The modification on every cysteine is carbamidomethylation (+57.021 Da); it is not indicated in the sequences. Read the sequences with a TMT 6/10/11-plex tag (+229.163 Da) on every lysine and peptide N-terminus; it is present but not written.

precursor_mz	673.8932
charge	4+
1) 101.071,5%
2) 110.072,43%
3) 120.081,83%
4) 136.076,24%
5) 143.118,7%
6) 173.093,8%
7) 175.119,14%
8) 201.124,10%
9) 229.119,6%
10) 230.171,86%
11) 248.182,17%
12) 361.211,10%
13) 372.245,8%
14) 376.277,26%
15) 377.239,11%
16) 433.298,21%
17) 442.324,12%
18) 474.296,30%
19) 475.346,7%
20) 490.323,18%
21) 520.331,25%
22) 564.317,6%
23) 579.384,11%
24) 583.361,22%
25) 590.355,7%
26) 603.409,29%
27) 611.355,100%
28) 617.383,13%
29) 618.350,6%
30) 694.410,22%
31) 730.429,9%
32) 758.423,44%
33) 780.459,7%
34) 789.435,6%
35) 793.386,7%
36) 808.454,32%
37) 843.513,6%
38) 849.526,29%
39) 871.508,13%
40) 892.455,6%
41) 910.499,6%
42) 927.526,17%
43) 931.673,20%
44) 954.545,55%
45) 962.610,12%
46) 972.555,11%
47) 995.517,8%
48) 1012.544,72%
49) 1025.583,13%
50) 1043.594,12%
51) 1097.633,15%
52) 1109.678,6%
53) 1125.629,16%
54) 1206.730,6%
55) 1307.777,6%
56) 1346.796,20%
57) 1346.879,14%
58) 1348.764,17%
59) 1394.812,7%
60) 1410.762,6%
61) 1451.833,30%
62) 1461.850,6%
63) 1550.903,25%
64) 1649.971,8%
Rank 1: MLHFLTAVVGSTCDVKVK
Probability correct: 99%
Modified residues: only the fixed ones | Calculated mass: 2691.5424 Da | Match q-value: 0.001 | Protein's organism: Homo sapiens | Neutral mass: 2691.544 Da
Fragment assignments: 376.277 = y1, 475.346 = y2, 931.673 = y4, 1206.730 = y6, 1307.777 = y7, 1394.812 = y8, 1451.833 = y9, 1550.903 = y10, 1649.971 = y11, 361.211 = b1, 474.296 = b2, 611.355 = b3, 758.423 = b4, 871.508 = b5, 972.555 = b6, 1043.594 = b7, 954.545 = b6-H2O, 1025.583 = b7-H2O, 583.361 = a3, 730.429 = a4, 843.513 = a5, 173.093 = TA internal, 110.072 = immonium H, 120.081 = immonium F, 230.171 = cleaved tag

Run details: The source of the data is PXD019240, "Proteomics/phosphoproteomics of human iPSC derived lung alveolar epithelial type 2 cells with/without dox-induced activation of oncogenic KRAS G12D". Sample: Homo sapiens. Recorded for this sample: strain: iPSC line with NKX2-1 GFP and SFTPC tdTomato reporters; material: iPSC-derived alveolar epithelial type 2 cells; genotype: doxycycline-inducible KRAS G12D in AAVS1; extract: whole proteome; tmt mix: doxycycline vs vehicle. Digestion enzyme: trypsin. The instrument used was Q Exactive HF-X. Fragment peaks have been charge-reduced to 1+ wherever their charge could be determined.